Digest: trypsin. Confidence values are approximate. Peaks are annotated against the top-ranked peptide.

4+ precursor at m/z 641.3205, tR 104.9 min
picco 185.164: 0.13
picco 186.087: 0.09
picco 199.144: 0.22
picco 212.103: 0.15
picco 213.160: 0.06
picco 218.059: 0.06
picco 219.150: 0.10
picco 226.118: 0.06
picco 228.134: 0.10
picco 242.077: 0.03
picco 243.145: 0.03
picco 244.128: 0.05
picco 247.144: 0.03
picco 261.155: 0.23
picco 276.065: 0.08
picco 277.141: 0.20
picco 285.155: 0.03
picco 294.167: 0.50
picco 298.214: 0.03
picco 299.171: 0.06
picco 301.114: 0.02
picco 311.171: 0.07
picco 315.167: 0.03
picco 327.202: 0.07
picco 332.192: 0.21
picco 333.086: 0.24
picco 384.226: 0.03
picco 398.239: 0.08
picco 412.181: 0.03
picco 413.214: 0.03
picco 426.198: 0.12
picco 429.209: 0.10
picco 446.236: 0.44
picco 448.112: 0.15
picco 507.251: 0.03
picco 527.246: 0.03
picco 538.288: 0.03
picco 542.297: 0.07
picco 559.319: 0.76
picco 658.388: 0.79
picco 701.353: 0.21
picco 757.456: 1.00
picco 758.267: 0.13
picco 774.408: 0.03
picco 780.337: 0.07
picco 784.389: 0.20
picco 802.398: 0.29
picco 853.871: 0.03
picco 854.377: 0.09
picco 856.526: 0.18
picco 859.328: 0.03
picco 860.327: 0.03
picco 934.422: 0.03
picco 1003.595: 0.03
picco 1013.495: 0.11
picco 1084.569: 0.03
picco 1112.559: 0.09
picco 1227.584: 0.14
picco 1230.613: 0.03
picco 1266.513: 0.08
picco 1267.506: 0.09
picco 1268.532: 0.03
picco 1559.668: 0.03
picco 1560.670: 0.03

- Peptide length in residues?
  It contains 22 residues.

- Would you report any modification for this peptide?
  Yes - carbamidomethylation on C11.

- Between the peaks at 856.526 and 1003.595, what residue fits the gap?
  It works out to 147.069, which fits phenylalanine (F) (residue mass 147.068).

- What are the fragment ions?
  m/z 261.155: y2 +NK
m/z 332.192: y3 +A
m/z 446.236: y4 +N
m/z 559.319: y5 +I
m/z 658.388: y6 +V
m/z 757.456: y7 +V
m/z 856.526: y8 +V
m/z 1003.595: y9 +F
m/z 294.167: b2 +HR
m/z 538.288: b4 +PF
m/z 701.353: b5 +Y
m/z 802.398: b6 +T
m/z 1013.495: b8 +PN
m/z 507.251: b8++
m/z 1112.559: b9 +V
m/z 1227.584: b10 +D
m/z 1559.668: b13 +C[Carbamidomethyl]GD
m/z 780.337: b13++
m/z 853.871: b14++ +F
m/z 243.145: y2-H2O
m/z 244.128: y2-NH3
m/z 315.167: y3-NH3
m/z 429.209: y4-NH3
m/z 542.297: y5-NH3
m/z 277.141: b2-NH3
m/z 784.389: b6-H2O
m/z 774.408: a6
m/z 1084.569: a9
m/z 185.164: internal VI-CO
m/z 186.087: internal NA
m/z 199.144: internal VV
m/z 212.103: internal PN
m/z 213.160: internal VI
m/z 218.059: internal C[Carbamidomethyl]G
m/z 219.150: internal FV-CO
m/z 228.134: internal IN
m/z 247.144: internal FV
m/z 276.065: internal DC[Carbamidomethyl]
m/z 298.214: internal VVV
m/z 299.171: internal INA
m/z 311.171: internal PNV
m/z 327.202: internal VIN
m/z 333.086: internal DC[Carbamidomethyl]G
m/z 398.239: internal VINA
m/z 413.214: internal INAN
m/z 426.198: internal PNVD
m/z 448.112: internal DC[Carbamidomethyl]GD
m/z 1560.670: b13 isotope

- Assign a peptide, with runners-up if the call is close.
  HRPFYTPNVDC[Carbamidomethyl]GDFVVVINANK
ID confidence: high, 99%
Other candidates: none

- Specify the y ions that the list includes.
  y2, y3, y4, y5, y6, y7, y8 and y9.

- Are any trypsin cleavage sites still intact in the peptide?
  No site was missed.

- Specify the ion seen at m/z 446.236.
  You are looking at y4 at m/z 446.236, which corresponds to the last 4 residues (NANK), charge 1+.

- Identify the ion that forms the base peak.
  The signal at m/z 757.456 corresponds to y7, namely the last 7 residues (VVINANK), charge 1+.